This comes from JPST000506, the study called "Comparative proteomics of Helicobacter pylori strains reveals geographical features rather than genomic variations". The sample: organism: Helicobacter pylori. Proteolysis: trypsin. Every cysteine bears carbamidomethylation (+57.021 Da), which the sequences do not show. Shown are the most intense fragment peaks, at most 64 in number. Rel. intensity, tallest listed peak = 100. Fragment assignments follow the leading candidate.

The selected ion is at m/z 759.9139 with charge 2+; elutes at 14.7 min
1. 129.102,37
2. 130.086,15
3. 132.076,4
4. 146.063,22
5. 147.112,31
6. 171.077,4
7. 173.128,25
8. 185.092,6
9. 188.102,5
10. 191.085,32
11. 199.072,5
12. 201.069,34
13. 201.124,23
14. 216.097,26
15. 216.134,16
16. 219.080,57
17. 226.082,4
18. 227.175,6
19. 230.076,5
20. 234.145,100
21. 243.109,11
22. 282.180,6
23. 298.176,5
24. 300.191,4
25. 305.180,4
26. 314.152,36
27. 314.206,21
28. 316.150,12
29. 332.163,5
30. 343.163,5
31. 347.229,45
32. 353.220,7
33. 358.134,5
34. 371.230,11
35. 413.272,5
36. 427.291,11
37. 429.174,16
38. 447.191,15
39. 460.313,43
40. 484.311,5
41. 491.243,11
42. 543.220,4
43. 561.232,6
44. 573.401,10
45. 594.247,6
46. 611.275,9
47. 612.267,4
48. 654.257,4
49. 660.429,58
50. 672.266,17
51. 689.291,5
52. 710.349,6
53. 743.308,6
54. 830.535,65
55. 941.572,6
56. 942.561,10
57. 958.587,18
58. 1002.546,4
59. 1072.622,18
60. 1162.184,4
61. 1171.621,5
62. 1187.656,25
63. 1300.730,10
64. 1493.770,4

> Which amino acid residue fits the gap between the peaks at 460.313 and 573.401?
The gap equals 113.088 and corresponds to leucine or isoleucine (L/I), which has a residue mass of 113.084.

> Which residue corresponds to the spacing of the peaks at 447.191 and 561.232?
With a residue mass of 114.043, asparagine (N) matches the gap of 114.041.

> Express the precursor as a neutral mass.
With 1.00728 as the proton mass, (m/z − 1.00728) × 2 = 1517.813 Da.

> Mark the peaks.
129.10 (y1-H2O) | 130.09 (y1-NH3) | 147.11 (y1) | 173.13 (int SL-CO) | 191.09 (a2) | 201.07 (b2-H2O) | 201.12 (int SL) | 216.13 (y2-H2O) | 219.08 (b2) | 227.18 (int IL) | 230.08 (int DN) | 234.15 (y2) | 243.11 (int NQ) | 282.18 (int VSI-H2O) | 300.19 (int VSI) | 314.15 (b3-H2O) | 314.21 (int SIL) | 316.15 (int SLD) | 332.16 (b3) | 343.16 (int LDN) | 347.23 (y3) | 358.13 (int DNQ) | 371.23 (int AVSI) | 413.27 (int VSIL) | 427.29 (int SILI) | 429.17 (b4-H2O) | 447.19 (b4) | 460.31 (y4) | 543.22 (b5-H2O) | 561.23 (b5) | 573.40 (y5) | 660.43 (y6) | 672.27 (b6-NH3) | 689.29 (b6) | 743.31 (b7-NH3) | 830.54 (y8) | 941.57 (y9-NH3) | 958.59 (y9) | 1072.62 (y10) | 1187.66 (y11) | 1300.73 (y12)

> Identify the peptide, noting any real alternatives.
MSLDNQAVSILISK (confidence 99%)

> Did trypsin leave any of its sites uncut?
None.

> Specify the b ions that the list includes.
b2, b3, b4, b5 and b6.

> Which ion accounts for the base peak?
Peak at m/z 234.145, assigned y2: the last 2 residues (SK), charge 1+.